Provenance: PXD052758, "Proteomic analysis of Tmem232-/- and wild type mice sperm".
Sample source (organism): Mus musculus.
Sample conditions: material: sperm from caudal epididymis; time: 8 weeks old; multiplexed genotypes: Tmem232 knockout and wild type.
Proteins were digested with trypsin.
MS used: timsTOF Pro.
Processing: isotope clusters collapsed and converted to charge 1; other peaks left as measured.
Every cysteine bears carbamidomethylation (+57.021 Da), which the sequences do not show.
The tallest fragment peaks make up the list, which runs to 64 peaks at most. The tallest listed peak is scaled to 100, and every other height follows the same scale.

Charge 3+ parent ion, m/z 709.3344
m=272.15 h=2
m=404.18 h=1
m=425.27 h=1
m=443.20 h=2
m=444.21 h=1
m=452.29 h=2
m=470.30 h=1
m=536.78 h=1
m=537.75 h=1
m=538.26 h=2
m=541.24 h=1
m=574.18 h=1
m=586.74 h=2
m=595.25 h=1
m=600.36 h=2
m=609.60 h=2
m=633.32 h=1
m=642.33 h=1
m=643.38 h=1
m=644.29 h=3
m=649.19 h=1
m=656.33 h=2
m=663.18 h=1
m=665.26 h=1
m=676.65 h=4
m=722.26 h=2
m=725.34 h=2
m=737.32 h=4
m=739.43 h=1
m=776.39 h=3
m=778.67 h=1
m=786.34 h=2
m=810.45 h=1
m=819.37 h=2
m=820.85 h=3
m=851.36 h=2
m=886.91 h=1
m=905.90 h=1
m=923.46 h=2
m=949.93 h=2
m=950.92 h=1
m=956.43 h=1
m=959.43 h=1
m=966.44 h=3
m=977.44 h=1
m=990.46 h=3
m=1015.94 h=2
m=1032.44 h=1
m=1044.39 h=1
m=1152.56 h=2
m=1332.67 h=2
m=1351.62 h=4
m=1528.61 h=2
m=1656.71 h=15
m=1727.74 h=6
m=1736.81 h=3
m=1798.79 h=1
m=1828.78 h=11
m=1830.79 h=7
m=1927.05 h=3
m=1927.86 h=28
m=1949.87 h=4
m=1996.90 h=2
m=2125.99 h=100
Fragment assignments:
- 776.39: y7
- 923.46: y8
- 1656.71: y15
- 1727.74: y16
- 1828.78: y17
- 1927.86: y18
- 470.30: b5
- 1736.81: b17
- 905.90: y17-H2O(2+)
- 452.29: b5-H2O
- 2125.99: p
Shortlist: {"VVVTAPSPDAPMFVMGVNEK plus a calcium ion in place of two protons (+37.947 Da), site not determined": "tentative, 40%"}
Measured neutral mass: 2124.981 Da